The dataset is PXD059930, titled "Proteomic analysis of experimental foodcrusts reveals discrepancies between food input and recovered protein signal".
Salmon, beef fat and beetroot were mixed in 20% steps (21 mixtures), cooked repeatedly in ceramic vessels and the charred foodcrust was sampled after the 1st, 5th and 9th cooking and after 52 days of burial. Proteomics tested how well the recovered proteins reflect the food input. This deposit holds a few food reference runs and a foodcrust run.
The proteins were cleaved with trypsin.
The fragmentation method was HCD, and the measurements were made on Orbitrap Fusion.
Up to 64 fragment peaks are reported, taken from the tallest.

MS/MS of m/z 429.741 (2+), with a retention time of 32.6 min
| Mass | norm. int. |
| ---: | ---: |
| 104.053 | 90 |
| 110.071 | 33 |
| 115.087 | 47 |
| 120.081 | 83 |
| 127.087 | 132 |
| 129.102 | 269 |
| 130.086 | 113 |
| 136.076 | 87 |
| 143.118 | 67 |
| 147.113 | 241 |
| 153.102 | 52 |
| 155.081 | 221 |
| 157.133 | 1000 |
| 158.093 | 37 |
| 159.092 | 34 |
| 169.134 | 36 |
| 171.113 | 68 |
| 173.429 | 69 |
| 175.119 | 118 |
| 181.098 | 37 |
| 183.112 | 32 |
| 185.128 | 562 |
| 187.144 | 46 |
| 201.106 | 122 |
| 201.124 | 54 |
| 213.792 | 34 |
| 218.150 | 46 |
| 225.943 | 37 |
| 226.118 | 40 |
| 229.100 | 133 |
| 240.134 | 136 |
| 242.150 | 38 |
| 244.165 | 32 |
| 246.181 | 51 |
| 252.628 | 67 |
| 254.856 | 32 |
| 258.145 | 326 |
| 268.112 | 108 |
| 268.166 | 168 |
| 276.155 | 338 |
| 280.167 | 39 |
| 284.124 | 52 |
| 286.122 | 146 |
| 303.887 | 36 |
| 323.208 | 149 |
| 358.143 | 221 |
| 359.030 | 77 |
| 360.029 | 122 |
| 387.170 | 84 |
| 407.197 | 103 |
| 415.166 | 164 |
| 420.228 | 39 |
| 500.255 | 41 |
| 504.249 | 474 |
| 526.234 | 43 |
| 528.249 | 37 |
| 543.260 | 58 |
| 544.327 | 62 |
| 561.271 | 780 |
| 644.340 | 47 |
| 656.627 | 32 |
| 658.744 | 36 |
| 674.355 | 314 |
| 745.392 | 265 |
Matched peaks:
m/z 147.113: y1
m/z 276.155: y2
m/z 407.197: y3
m/z 504.249: y4
m/z 252.628: y4^2
m/z 561.271: y5
m/z 674.355: y6
m/z 745.392: y7
m/z 185.128: b2
m/z 129.102: y1-18
m/z 130.086: y1-17
m/z 258.145: y2-18
m/z 543.260: y5-18
m/z 157.133: a2
m/z 127.087: internal GP-28
m/z 143.118: internal LG-28
m/z 155.081: internal GP
m/z 171.113: internal LG
m/z 201.106: internal PM-28
m/z 229.100: internal PM
m/z 242.150: internal ALG
m/z 268.166: internal LGP
m/z 286.122: internal GPM
m/z 358.143: internal PME
m/z 415.166: internal GPME
m/z 104.053: imm(M)
Call: LALGPMEK
How sure: 99%
Intensity explained: 75%
Protein match: Large ribosomal subunit protein eL19 domain-containing protein (BVRB_4g076150, A0A0J8CQH5)
Organism: Beta vulgaris